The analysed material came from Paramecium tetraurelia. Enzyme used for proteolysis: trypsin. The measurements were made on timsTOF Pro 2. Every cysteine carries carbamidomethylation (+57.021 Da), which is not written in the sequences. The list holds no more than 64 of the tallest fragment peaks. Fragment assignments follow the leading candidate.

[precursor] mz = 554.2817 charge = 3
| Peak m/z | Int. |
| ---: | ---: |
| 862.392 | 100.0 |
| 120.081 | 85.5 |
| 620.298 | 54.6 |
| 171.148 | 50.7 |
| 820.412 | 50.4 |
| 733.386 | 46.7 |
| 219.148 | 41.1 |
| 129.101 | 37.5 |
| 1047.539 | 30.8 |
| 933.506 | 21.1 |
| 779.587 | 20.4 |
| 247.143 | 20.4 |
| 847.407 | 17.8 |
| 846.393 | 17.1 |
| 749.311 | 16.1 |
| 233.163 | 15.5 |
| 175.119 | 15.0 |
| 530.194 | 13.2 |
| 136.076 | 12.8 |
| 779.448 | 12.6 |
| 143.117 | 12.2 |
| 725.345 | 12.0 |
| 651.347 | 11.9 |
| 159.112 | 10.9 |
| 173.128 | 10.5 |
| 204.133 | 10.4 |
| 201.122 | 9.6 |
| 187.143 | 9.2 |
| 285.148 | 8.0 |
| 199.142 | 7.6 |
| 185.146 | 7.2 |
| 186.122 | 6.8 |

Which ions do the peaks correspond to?
y1 +R at 175.119 | y5 at 620.298 | y6 +I at 733.386 | y7 +S at 820.412 | y8 +I at 933.506 | y9 +N at 1047.539 | b2 +VV at 199.142 | a2 at 171.148 | internal DYHN at 530.194 | Y immonium at 136.076

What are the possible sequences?
  VVDYHNISITENTR (99%)

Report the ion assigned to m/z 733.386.
Identity of m/z 733.386: y6 - the last 6 residues (ITENTR), charge 1+.